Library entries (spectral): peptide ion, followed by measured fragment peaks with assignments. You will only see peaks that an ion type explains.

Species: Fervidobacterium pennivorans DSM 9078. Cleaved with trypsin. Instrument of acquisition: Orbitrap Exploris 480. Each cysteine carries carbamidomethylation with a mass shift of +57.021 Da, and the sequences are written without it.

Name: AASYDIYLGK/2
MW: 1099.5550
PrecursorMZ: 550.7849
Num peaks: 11
129.103 25 y1-18
136.076 33 imm Y
143.081 100 b2
204.134 39 y2
317.219 59 y3
366.133 42 SYD internal
392.185 31 YDI internal
480.282 46 y4
708.396 46 y6
871.462 31 y7
958.498 36 y8
Est. probability: 99%

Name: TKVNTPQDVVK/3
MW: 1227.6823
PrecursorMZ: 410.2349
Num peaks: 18
129.102 100 y1-18
130.086 34 y1-17
147.113 45 y1
214.119 10 VN internal
215.103 10 DV internal
226.120 13 PQ internal
230.150 23 b2
246.183 25 y2
311.209 14 b3-18
341.146 35 PQD internal
343.198 28 y6^2+
440.213 23 PQDV internal
443.259 26 b4
460.275 36 y4
539.285 11 PQDVV internal
571.308 29 y5-17
588.337 15 y5
685.391 47 y6
Est. probability: 99%